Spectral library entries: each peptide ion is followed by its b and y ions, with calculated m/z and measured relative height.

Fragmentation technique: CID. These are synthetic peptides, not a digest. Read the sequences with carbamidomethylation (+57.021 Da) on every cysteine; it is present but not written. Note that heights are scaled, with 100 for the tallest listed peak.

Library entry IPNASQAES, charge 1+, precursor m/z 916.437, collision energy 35
325.187|4.0 b3
396.224|12.0 b4
434.188|3.0 y4
483.256|12.0 b5
521.220|3.0 y5
592.257|3.0 y6
611.315|33.0 b6
682.352|44.0 b7
706.300|9.0 y7
803.353|29.0 y8
811.394|100.0 b8

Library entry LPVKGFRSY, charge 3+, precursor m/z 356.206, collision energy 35
211.144|1.0 b2
379.203|4.0 y6++
428.737|13.0 y7++
477.264|100.0 y8++
629.304|1.0 y5

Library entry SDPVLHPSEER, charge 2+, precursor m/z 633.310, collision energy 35
300.119|1.0 b3
304.162|2.0 y2
377.678|2.0 y6++
399.187|4.0 b4
434.220|4.0 y7++
483.754|2.0 y8++
512.271|10.0 b5
520.236|2.0 y4
532.280|100.0 y9++
589.794|2.0 y10++
617.289|37.0 y5
649.330|10.0 b6
754.348|29.0 y6
867.432|10.0 y7
962.458|2.0 b9
966.500|1.0 y8
1091.500|2.0 b10

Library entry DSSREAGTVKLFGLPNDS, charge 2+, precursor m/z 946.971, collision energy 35
432.173|33.0 y4
446.199|2.0 b4
545.257|3.0 y5
575.242|3.0 b5
602.278|2.0 y6
646.279|6.0 b6
659.854|1.0 y13++
703.301|3.0 b7
731.388|4.0 b14++
749.346|8.0 y7
779.915|2.0 b15++
804.348|6.0 b8
836.936|16.0 b16++
845.942|4.0 y16++
862.430|7.0 y8
889.458|35.0 y17++
894.450|100.0 b17++
903.417|21.0 b9
990.525|9.0 y9
1031.512|18.0 b10
1089.594|3.0 y10
1144.596|17.0 b11
1190.642|2.0 y11
1247.663|3.0 y12
1291.664|19.0 b12
1318.700|3.0 y13
1348.686|5.0 b13
1461.770|44.0 b14

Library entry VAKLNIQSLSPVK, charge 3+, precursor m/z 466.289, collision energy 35
147.113|1.0 y1
171.113|9.0 b2
299.208|3.0 b3
315.695|5.0 y6++
320.213|12.0 b6++
343.234|7.0 y3
379.724|17.0 y7++
384.242|75.0 b7++
412.292|4.0 b4
427.758|10.0 b8++
430.266|26.0 y4
436.266|6.0 y8++
484.300|4.0 b9++
493.287|2.0 y9++
526.335|10.0 b5
527.816|8.0 b10++
543.350|19.0 y5
549.830|6.0 y10++
576.343|2.0 b11++
613.877|77.0 y11++
625.877|6.0 b12++
630.382|100.0 y6
639.419|20.0 b6
649.396|23.0 y12++
758.441|12.0 y7
767.477|4.0 b7
854.509|1.0 b8

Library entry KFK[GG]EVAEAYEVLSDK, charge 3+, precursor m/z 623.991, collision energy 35
262.140|9.0 y2
276.171|4.0 b2
281.166|1.0 y5++
324.179|1.0 b4++
345.687|2.0 y6++
349.172|71.0 y3
373.713|9.0 b5++
409.232|23.0 b6++
427.219|13.0 y7++
462.256|42.0 y4
473.753|36.0 b7++
509.272|100.0 b8++
518.309|7.0 b3
527.259|6.0 y9++
561.324|40.0 y5
562.777|17.0 y10++
590.803|70.0 b9++
612.311|15.0 y11++
647.351|9.0 b4
655.325|56.0 b10++
676.833|5.0 y12++
690.367|58.0 y6
704.859|39.0 b11++
746.420|17.0 b5
761.401|91.0 b12++
797.902|2.0 y13++
804.917|16.0 b13++
817.457|23.0 b6
853.430|79.0 y7
862.430|16.0 b14++
871.436|14.0 y14++
924.467|30.0 y8
946.499|11.0 b7
1017.536|9.0 b8
1053.510|15.0 y9
1124.547|5.0 y10
1180.600|1.0 b9

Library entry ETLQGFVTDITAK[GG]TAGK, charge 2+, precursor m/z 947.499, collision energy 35
275.171|3.0 y3
344.182|3.0 b3
376.219|17.0 y4
452.267|2.0 y8++
472.240|6.0 b4
509.780|3.0 y9++
529.262|6.0 b5
560.304|2.0 y10++
618.357|17.0 y5
676.330|9.0 b6
683.372|3.0 y12++
689.394|28.0 y6
711.883|9.0 y13++
759.894|5.0 b13++
775.398|15.0 b7
775.912|16.0 y14++
790.442|46.0 y7
810.417|6.0 b14++
832.454|35.0 y15++
845.936|4.0 b15++
874.447|10.0 b16++
876.446|11.0 b8
882.978|70.0 y16++
903.526|41.0 y8
991.473|8.0 b9
1018.553|34.0 y9
1104.557|11.0 b10
1119.600|100.0 y10
1205.605|11.0 b11
1218.669|69.0 y11
1276.642|4.0 b12
1365.737|19.0 y12
1422.759|42.0 y13
1518.780|7.0 b13
1550.817|3.0 y14
1619.828|3.0 b14
1690.865|3.0 b15
1747.886|2.0 b16

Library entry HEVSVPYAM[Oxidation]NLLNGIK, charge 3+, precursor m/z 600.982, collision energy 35
260.197|2.0 y2
267.109|2.0 b2
276.642|2.0 b5++
317.218|11.0 y3
325.169|16.0 b6++
366.177|3.0 b3
386.240|2.0 y7++
406.701|10.0 b7++
431.261|20.0 y4
442.219|39.0 b8++
453.209|2.0 b4
459.758|9.0 y8++
495.276|18.0 y9++
515.737|13.0 b9++
544.345|62.0 y5
552.278|61.0 b5
572.758|18.0 b10++
576.808|2.0 y10++
625.334|69.0 y11++
629.300|100.0 b11++
649.330|2.0 b6
657.429|11.0 y6
685.842|14.0 b12++
742.864|14.0 b13++
771.472|40.0 y7
812.394|24.0 b7
827.917|82.0 b15++
883.431|11.0 b8
918.508|19.0 y8
989.545|9.0 y9
1030.466|2.0 b9
1144.509|2.0 b10
1152.608|2.0 y10

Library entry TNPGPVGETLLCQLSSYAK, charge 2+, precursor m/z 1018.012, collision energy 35
468.245|1.0 y4
555.277|2.0 y5
668.361|1.0 y6
752.357|1.0 b8
833.429|2.0 y15++
853.405|1.0 b9
910.467|100.0 y17++
956.451|5.0 y8
967.488|2.0 y18++
1069.535|3.0 y9
1079.573|1.0 b11
1182.619|1.0 y10
1283.666|2.0 y11
1469.730|3.0 y13
1665.852|2.0 y15

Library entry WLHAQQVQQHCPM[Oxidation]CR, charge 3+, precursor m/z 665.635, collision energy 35
254.637|5.4 b4++
300.171|5.4 b2
437.230|18.9 b3
438.667|8.1 y6++
508.267|10.8 b4
560.288|16.2 b9++
579.238|29.7 y4
616.260|16.2 y9++
628.818|18.9 b10++
636.325|8.1 b5
680.289|5.4 y10++
708.833|8.1 b11++
739.268|18.9 y5
744.319|18.9 y11++
764.384|5.4 b6
779.837|86.5 y12++
830.877|2.7 b13++
848.367|100.0 y13++
863.452|8.1 b7
876.327|13.5 y6
904.909|5.4 y14++
910.893|2.7 b14++
991.511|2.7 b8
1004.386|5.4 y7
1119.569|2.7 b9

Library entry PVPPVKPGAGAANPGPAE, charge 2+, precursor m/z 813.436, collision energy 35
294.181|1.0 b3
316.150|3.0 y3
373.172|1.0 y4
422.258|2.0 b9++
470.225|23.0 y5
584.267|3.0 y6
618.397|4.0 b6
655.864|3.0 b15++
666.849|2.0 y15++
704.391|1.0 b16++
715.450|100.0 b7
726.342|1.0 y8
739.909|8.0 b17++
764.910|2.0 y17++
971.567|1.0 b11
1008.474|7.0 y12
1042.604|5.0 b12
1136.569|2.0 y13
1156.647|30.0 b13
1310.722|2.0 b15
1332.691|4.0 y15
1429.743|1.0 y16

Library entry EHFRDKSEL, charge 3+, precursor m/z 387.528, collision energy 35
132.102|25.0 y1
374.203|50.0 y6++
447.738|100.0 y7++
515.241|87.5 b8++

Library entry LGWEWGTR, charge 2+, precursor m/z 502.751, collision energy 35
171.113|6.0 b2
175.119|3.0 y1
276.167|5.0 y2
333.188|42.0 y3
357.192|18.0 b3
417.698|100.0 y6++
446.209|4.0 y7++
486.235|36.0 b4
519.267|78.0 y4
648.310|55.0 y5
672.314|18.0 b5
729.336|4.0 b6
830.383|3.0 b7
834.389|27.0 y6
891.411|27.0 y7